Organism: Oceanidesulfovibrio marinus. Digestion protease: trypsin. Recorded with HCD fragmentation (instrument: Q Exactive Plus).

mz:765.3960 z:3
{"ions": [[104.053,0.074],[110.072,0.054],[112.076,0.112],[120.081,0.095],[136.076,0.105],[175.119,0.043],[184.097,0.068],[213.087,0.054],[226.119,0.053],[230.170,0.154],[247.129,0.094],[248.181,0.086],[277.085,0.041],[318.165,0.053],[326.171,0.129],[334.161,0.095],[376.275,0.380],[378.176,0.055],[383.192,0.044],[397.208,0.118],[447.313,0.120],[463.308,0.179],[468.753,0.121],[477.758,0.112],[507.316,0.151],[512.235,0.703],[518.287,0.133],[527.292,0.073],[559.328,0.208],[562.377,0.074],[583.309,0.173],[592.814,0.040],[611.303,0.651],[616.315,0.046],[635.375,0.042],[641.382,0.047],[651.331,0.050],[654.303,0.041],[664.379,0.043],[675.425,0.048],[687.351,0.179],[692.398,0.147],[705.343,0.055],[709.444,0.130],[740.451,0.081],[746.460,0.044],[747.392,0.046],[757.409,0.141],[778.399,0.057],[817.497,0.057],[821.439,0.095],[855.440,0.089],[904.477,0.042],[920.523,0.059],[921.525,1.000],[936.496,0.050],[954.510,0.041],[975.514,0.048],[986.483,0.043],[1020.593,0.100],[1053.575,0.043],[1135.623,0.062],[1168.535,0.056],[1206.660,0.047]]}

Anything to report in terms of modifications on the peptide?
Yes. To be listed: a TMT 6/10/11-plex tag on the N-terminus, oxidation on M12 and a TMT 6/10/11-plex tag on K17.

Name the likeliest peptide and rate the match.
[TMT6plex]-DITPPNSVMAAM[Oxidation]EGQMK[TMT6plex]
Posterior probability: 85%
Also possible: [TMT6plex]-DITPPNSVM[Oxidation]AAMEGQMK[TMT6plex], probability 15%
The doubt is over which residue is modified.

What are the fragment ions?
376.275  y1
507.316  y2
635.375  y3
692.398  y4
821.439  y5
559.328  b3
954.510  b7
1053.575  b8
904.477  y6-CH4SO
975.514  y7-CH4SO
705.343  y11-H2O^2
936.496  b7-H2O
104.053  imm. M
230.170  whole tag

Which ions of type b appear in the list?
b3, b7 and b8.

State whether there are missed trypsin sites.
It has none.

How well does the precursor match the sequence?
Calculated m/z 765.3913 implies an error of +6.1 ppm.

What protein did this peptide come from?
Paraslipin (E8L03_07715, A0ABX6NDZ1), residues 164 to 180; number of other genes with the same peptide: 1.